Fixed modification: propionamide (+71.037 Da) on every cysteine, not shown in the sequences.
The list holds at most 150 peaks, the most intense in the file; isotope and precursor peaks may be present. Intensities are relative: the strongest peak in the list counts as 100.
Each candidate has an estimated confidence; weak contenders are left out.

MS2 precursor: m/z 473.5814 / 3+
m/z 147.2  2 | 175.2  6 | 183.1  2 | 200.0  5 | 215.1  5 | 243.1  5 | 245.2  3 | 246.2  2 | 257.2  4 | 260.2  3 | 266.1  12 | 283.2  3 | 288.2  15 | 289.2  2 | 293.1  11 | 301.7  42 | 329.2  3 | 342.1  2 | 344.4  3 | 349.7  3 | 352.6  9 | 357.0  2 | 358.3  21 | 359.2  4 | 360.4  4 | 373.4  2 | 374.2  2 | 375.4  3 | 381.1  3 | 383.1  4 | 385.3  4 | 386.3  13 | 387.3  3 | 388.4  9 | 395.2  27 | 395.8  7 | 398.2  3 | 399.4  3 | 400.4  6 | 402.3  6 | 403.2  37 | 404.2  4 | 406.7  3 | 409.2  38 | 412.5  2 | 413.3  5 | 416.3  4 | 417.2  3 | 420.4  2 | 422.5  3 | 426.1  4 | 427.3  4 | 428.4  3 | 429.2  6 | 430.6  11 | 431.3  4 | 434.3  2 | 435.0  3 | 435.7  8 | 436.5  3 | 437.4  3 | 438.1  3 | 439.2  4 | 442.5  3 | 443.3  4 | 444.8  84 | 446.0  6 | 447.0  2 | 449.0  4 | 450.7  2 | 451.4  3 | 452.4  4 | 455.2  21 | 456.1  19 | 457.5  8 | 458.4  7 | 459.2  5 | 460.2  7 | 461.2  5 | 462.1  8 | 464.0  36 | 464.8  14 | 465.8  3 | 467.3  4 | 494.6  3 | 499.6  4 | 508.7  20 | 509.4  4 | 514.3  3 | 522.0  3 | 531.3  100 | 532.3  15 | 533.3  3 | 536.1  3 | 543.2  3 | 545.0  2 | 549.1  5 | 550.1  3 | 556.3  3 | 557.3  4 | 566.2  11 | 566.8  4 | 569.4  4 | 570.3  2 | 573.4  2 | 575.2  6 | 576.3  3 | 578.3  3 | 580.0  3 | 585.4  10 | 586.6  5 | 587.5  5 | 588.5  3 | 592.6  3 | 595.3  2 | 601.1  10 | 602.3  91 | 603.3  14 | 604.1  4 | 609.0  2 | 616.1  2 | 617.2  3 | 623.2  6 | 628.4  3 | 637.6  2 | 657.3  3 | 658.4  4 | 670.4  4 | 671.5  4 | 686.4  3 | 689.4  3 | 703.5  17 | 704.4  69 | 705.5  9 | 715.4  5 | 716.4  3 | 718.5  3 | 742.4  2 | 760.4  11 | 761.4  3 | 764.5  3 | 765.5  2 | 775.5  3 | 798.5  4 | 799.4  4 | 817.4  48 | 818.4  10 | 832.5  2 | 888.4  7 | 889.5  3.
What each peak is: 175.2 (y1), 288.2 (y2), 403.2 (y3), 531.3 (y4), 266.1 (y4^2), 602.3 (y5), 301.7 (y5^2), 715.4 (y6), 358.3 (y6^2), 329.2 (b3), 704.4 (b6), 352.6 (b6^2), 817.4 (b7), 409.2 (b7^2), 888.4 (b8), 444.8 (b8^2), 508.7 (b9^2), 566.2 (b10^2), 386.3 (y3-NH3), 585.4 (y5-NH3), 387.3 (y3-NH3 iso1), 404.2 (y3 iso1), 532.3 (y4 iso1), 603.3 (y5 iso1), 705.5 (b6 iso1), 716.4 (y6 iso1), 818.4 (b7 iso1), 889.5 (b8 iso1)
Candidate: KVTMDEIAQDLR - 0.99
Calculated mass: 1417.7235 Da
Share of listed intensity explained: 55%
Bond coverage: 7 of 11
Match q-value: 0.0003
Stretches of unproven order: K1-T3, M4-E6

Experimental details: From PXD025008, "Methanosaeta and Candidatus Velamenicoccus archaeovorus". Recorded for this sample: run type: fraction series; organism: Methanosaeta and Candidatus Velamenicoccus archaeovorus (enrichment culture); material: cells; medium: methanogenic medium with limonene as carbon source; extract: 10 000 S pellet (10kS cells); fraction: gel slice 10. Proteins were digested with trypsin. Setup: LTQ Orbitrap Velos, CID. Fragments were measured at unit resolution, so match them within 0.5 m/z.